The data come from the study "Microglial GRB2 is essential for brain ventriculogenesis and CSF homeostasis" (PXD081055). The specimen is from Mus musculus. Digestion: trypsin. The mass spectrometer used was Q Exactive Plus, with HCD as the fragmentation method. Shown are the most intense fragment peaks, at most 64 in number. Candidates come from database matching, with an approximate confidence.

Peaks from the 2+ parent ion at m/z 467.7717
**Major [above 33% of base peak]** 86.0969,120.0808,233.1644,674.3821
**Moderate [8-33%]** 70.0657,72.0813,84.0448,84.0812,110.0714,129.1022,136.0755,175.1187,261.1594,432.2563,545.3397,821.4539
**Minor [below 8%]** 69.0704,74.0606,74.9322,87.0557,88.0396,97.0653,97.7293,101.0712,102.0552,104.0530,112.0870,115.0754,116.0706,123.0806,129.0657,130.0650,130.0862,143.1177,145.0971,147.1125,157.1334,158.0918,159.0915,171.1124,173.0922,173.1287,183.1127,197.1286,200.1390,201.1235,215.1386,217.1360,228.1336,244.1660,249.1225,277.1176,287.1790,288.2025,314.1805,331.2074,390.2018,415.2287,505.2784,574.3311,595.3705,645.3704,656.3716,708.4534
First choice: LFELTGVR (0.99)
Mods: none
Formula: C43H71N11O12
Calculated mass: 933.5284 Da
Mass error: +0.5 ppm
Explained intensity: 70%
Bonds covered: 6 of 7
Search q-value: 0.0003
Protein: VIP36-like protein (Lman2l, P59481)
Residues: 270-277
Order taken from the database: G6-V7
Annotated peaks:
72.0813 immonium V
74.0606 immonium T
84.0448 immonium E-H2O
86.0969 immonium L/I
102.0552 immonium E
112.0870 immonium R-NH3
120.0808 immonium F
158.0918 y1-NH3+
175.1187 y1+
197.1286 int LT-H2O
215.1386 int LT
233.1644 a2+
249.1225 int FE-CO
261.1594 b2+
277.1176 int FE
314.1805 y3-NH3+
331.2074 y3+
390.2018 b3+
415.2287 y4-NH3+
432.2563 y4+
545.3397 y5+
656.3716 y6-H2O+
674.3821 y6+
821.4539 y7+